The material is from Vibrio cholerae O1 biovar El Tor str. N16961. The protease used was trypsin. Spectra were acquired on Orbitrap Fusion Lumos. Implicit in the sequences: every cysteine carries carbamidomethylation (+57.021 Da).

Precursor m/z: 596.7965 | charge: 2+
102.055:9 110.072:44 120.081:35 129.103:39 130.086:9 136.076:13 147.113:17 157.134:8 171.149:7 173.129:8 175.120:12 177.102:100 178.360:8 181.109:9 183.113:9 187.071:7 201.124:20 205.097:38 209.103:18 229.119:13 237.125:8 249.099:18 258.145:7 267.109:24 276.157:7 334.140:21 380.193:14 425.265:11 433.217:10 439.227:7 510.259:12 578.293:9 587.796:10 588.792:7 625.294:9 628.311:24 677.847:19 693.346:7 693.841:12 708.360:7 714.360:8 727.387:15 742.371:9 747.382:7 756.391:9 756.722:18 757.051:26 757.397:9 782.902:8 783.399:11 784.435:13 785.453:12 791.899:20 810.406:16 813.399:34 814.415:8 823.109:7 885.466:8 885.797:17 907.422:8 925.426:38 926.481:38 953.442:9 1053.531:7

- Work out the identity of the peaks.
  immonium H 110.072 | y8 926.481 | y7 813.399 | b2 267.109 | b2-H2O 249.099 | b3 380.193 | y1 175.120 | y3 425.265 | precursor-H2O^2+ 587.796 | b4-H2O 433.217 | y6 742.371 | a1 102.055

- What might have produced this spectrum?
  {"EHLAAMDHLR": 0.99}

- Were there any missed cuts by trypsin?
  No, none.

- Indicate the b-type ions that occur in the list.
  b2 and b3.

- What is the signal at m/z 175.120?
  m/z 175.120 corresponds to y1, i.e. the last residue (R), charge 1+.

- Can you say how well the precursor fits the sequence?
  The computed m/z is 596.7982; the error is therefore -2.9 ppm.